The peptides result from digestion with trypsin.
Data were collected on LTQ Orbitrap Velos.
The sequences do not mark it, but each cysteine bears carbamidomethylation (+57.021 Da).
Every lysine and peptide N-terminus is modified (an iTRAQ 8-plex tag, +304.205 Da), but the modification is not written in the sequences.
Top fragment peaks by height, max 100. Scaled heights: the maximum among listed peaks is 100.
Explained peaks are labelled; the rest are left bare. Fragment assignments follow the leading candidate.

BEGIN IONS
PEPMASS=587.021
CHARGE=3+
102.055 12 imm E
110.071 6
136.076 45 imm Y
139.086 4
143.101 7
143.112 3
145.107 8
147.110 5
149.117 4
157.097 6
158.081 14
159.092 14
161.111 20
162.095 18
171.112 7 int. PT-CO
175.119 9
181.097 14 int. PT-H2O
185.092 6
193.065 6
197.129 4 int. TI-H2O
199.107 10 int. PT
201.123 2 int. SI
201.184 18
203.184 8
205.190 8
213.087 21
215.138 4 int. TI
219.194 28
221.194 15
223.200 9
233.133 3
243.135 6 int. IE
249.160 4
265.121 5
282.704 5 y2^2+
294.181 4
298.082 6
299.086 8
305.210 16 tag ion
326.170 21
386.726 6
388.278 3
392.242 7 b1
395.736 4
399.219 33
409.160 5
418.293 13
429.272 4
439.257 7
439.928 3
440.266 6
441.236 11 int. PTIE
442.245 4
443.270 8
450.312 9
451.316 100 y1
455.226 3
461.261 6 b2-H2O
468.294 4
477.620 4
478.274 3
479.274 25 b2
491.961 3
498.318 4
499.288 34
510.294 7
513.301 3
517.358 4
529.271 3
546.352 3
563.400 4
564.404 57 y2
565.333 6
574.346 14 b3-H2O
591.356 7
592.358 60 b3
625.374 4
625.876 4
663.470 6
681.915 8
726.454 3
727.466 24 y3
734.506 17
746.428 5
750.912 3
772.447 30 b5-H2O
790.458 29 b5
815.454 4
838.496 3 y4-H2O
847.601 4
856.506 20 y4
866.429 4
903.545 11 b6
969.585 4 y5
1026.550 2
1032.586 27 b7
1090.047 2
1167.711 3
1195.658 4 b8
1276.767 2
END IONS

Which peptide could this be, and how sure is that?
SSIPTIEYLK
ID confidence: high

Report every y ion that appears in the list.
y1, y2, y3, y4 and y5.

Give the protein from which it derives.
Phosphoglycerate kinase (PGK1, Q9M7P7), residues 82 to 91.